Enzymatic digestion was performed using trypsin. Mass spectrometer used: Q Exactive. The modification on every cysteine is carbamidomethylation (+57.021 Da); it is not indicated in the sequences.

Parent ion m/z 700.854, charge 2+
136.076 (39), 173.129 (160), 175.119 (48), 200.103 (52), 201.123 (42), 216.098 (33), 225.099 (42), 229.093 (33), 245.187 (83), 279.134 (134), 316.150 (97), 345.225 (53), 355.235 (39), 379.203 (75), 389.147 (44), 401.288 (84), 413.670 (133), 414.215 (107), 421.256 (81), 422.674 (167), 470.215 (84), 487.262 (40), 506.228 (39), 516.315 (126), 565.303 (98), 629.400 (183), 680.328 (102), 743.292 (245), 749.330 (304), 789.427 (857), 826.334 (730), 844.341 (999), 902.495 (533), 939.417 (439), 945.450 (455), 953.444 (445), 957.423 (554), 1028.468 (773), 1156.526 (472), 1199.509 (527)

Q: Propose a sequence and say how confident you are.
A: SHDTTSNTLAQLL (99%)

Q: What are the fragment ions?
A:
* 245.187 = y2
* 225.099 = b2
* 743.292 = b7
* 844.341 = b8
* 422.674 = b8^2
* 957.423 = b9
* 1028.468 = b10
* 1156.526 = b11
* 355.235 = y3-H2O
* 826.334 = b8-H2O
* 413.670 = b8-H2O^2
* 939.417 = b9-H2O
* 470.215 = b9-H2O^2
* 506.228 = b10-NH3^2
* 200.103 = int. AQ
* 216.098 = int. NT

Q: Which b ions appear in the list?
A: b2, b7, b8, b9, b10 and b11.